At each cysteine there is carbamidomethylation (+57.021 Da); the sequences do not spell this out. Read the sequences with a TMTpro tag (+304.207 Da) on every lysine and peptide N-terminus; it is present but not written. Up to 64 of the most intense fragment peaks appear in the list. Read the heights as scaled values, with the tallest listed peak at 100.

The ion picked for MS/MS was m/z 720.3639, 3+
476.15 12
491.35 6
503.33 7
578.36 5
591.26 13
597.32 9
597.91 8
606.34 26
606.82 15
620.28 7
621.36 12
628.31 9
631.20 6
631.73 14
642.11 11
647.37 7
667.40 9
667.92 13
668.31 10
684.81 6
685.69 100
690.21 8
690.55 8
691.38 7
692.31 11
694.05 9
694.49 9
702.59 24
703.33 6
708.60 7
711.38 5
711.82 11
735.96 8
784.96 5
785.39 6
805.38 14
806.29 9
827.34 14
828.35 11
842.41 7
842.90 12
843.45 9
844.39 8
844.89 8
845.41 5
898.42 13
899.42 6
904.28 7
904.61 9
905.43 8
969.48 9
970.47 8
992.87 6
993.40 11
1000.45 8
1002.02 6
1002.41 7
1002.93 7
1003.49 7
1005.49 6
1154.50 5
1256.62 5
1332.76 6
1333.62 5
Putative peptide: WEGQVTGQAAHVDTAER
How sure: confident
Close rivals: none close
Theoretical neutral mass: 2158.0728 Da | Share of listed intensity explained: 29% | Cleavages seen: 12 of 16 | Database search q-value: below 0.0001 | Source protein: Glycosyltransferase 2-like domain-containing protein (KY5_4303c, A0A291QC89) | Protein positions: 211-227 | Observed mass: 2158.070 Da | Stretches of unproven order: G3-Q4, G7-Q8, T14-E16
Peak identities:
- 476.15: y4
- 491.35: b1
- 591.26: y5
- 620.28: b2
- 628.31: y12 2+
- 631.73: b9 2+
- 690.21: y6
- 784.96: b12 2+
- 805.38: b4
- 806.29: b4 13C
- 827.34: y7
- 842.90: b13 2+
- 898.42: y8
- 899.42: y8 13C
- 904.61: b5
- 969.48: y9
- 993.40: b16 2+
- 1005.49: b6
- 1154.50: y11
- 1332.76: b10
- 1333.62: b10 13C

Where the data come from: The sample analysed here came from Streptomyces formicae. Sample details: material: whole-cell biomass; medium: SFM agar; time: 5 days growth. Enzyme: trypsin. How were the spectra acquired? On Orbitrap Eclipse, using CID. MS2 resolution: low (0.5 m/z tolerance).